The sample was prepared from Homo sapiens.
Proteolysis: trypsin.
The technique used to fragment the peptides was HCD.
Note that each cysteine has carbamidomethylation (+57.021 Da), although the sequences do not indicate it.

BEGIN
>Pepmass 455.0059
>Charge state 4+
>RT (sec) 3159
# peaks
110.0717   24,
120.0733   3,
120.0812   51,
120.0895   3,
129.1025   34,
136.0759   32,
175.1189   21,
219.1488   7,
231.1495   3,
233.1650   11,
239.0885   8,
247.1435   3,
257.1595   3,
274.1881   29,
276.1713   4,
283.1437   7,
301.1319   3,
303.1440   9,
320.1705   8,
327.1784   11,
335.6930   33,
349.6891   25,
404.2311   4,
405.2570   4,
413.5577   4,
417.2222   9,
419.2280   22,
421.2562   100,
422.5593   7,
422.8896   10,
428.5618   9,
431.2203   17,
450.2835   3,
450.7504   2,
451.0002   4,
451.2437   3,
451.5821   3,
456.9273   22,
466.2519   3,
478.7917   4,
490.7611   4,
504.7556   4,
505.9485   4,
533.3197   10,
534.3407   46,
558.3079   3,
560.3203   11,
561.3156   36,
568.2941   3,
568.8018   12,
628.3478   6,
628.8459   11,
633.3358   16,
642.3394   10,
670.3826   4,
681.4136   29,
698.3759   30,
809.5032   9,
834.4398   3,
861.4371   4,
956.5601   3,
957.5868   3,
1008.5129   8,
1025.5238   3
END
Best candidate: YRLQHYFKFLFVR, almost certain
Modifications: none; Precursor mass error: +0.4 ppm; Matched intensity: 73%; Cleavages seen: 10 of 12; Precursor neutral mass: 1815.994 Da; Order not shown by the fragments: Y1-R2, L3-Q4
Identified fragments: 110.0717 Imm-H, 120.0812 Imm-F, 136.0759 Imm-Y, 175.1189 y(1), 219.1488 internal FV-CO, 247.1435 internal FV, 257.1595 y(2)-NH3, 274.1881 y(2), 276.1713 internal FK, 301.1319 internal HY, 303.1440 b(2)-NH3, 320.1705 b(2), 349.6891 b(5)++, 404.2311 y(3)-NH3, 405.2570 y(6)++, 421.2562 y(3), 428.5618 b(9)+++, 431.2203 b(6)++, 450.7504 prec-NH3++++, 451.0002 prec-NH3++++ isotope, 466.2519 b(10)+++, 478.7917 y(7)++, 504.7556 b(7)++, 533.3197 a(4), 534.3407 y(4), 560.3203 y(8)++, 561.3156 b(4), 568.8018 b(8)++, 628.8459 y(9)++, 633.3358 b(9)-H2O++, 642.3394 b(9)++, 670.3826 a(5), 681.4136 y(5), 698.3759 b(5), 809.5032 y(6), 861.4371 b(6), 956.5601 y(7), 1008.5129 b(7)